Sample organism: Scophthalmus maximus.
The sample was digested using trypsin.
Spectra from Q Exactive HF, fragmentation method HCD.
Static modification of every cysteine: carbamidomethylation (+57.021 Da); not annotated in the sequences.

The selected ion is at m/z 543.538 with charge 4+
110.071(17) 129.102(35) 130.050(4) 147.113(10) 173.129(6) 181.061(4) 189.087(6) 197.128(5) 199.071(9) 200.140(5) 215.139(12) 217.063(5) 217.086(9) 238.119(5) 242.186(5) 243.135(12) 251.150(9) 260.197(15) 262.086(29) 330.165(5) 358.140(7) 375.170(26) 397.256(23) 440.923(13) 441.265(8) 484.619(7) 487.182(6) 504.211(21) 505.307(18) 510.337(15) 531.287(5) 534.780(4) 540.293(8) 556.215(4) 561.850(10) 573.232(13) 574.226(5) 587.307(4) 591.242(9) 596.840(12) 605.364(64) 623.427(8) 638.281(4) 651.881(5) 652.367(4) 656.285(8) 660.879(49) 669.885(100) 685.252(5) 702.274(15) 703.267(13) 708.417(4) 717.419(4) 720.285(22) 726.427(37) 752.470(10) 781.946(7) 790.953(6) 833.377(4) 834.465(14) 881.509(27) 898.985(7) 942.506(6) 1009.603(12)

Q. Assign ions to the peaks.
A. H immonium at 110.071; y1-H2O+ at 129.102; y1+ at 147.113; internal-LE-CO at 215.139; y2-H2O+ at 242.186; internal-LE at 243.135; internal-IH at 251.150; y2+ at 260.197; b2+ at 262.086; internal-LES at 330.165; b3-NH3+ at 358.140; b3+ at 375.170; y3+ at 397.256; y7++ at 441.265; y12+++ at 484.619; b4-NH3+ at 487.182; b4+ at 504.211; y8++ at 505.307; y4+ at 510.337; y9++ at 561.850; b5-H2O+ at 573.232; b5-NH3+ at 574.226; b5+ at 591.242; y10++ at 605.364; y5+ at 623.427; b6-CH4SO+ at 656.285; y11-H2O++ at 660.879; y11++ at 669.885; b6-H2O+ at 702.274; b6-NH3+ at 703.267; y12-H2O++ at 717.419; b6+ at 720.285; y12++ at 726.427; y6+ at 752.470; y13-H2O++ at 781.946; y13++ at 790.953; b7+ at 833.377; y14++ at 834.465; y7+ at 881.509; y15++ at 898.985; y8+ at 1009.603

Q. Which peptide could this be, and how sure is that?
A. M[+15.9949]NLESEIESLKEELIHLK (99%)

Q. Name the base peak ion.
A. m/z 669.885: y11++, the last 11 residues (ESLKEELIHLK), charge 2+.